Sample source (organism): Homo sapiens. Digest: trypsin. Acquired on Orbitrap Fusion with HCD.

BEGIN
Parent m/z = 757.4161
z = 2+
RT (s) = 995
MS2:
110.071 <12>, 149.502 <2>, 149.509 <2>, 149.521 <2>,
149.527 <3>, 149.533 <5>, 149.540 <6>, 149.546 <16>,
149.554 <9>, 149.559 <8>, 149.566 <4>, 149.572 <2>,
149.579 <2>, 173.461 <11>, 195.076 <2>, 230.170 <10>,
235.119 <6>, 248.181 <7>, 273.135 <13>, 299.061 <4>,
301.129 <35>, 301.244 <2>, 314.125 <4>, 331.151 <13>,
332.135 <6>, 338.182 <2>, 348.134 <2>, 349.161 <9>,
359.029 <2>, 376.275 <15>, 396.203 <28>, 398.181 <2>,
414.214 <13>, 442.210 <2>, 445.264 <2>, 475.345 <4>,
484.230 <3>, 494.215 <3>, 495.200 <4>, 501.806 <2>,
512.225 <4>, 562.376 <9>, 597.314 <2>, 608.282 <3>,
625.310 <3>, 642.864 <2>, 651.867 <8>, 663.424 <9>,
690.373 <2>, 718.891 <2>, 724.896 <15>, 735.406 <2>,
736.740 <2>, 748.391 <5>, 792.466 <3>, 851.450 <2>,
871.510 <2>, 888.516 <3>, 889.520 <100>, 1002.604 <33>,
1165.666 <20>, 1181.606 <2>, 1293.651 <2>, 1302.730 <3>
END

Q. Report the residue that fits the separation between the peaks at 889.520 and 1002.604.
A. Observed 113.084, residue mass 113.084, matched to leucine or isoleucine (L/I).

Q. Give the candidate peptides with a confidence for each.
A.
  NPHYLPETSVK[TMT6plex] (99%)

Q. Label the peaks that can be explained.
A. 889.520 (y_6) | 301.129 (HY internal) | 1002.604 (y_7) | 1165.666 (y_8) | 376.275 (y_1) | 331.151 (b_3-H2O) | 273.135 (HY-CO internal) | 414.214 (HYL internal) | 110.071 (imm(H)) | 230.170 (cleaved tag) | 663.424 (y_4) | 349.161 (b_3) | 562.376 (y_3) | 651.867 (y_9^2+) | 332.135 (b_3-NH3) | 235.119 (PH internal) | 512.225 (b_4) | 495.200 (b_4-NH3) | 475.345 (y_2) | 792.466 (y_5) | 625.310 (b_5) | 1302.730 (y_9) | 608.282 (b_5-NH3) | 494.215 (b_4-H2O) | 484.230 (a_4) | 871.510 (y_6-H2O) | 398.181 (PHY internal) | 445.264 (y_6^2+) | 501.806 (y_7^2+) | 642.864 (y_9-H2O^2+) | 195.076 (b_2-NH3) | 597.314 (a_5)

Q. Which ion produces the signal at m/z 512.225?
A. The signal at m/z 512.225 corresponds to b_4, namely the first 4 residues (NPHY), charge 1+.

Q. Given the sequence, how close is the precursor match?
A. Theoretical m/z = 757.4142, thus error = +2.5 ppm.